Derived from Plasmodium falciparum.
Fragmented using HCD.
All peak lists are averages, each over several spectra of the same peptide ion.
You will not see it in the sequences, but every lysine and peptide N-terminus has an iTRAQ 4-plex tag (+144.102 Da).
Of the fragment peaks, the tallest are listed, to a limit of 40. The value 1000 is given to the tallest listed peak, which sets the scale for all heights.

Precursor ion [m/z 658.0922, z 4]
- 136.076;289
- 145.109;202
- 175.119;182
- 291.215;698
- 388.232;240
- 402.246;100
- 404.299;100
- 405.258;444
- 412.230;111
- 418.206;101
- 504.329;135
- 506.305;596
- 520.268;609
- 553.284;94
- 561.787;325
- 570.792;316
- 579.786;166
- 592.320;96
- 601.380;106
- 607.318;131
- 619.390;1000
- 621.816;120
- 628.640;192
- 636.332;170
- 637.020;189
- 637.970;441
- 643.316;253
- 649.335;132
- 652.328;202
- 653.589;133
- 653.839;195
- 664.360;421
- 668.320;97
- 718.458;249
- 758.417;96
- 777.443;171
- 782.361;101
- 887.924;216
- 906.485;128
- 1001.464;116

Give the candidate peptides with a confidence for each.
EKYNTDTYLNEDHVLTNK
Match confidence: 0.99
Alternative assignments: none

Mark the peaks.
[(136.076, "imm(Y)"), (145.109, "tag ion"), (291.215, "y1"), (388.232, "y2-NH3"), (405.258, "y2"), (412.230, "b4(2+)"), (506.305, "y3"), (520.268, "b6(2+)"), (561.787, "b7-H2O(2+)"), (570.792, "b7(2+)"), (601.380, "y4-H2O"), (607.318, "y9(2+)"), (619.390, "y4"), (637.970, "b13(3+)"), (643.316, "b8-H2O(2+)"), (652.328, "b8(2+)"), (653.589, "precursor-H2O(4+)"), (653.839, "precursor-NH3(4+)"), (718.458, "y5"), (887.924, "b12(2+)"), (906.485, "b5-H2O")]

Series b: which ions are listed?
b4, b6, b7, b8, b12 and b13.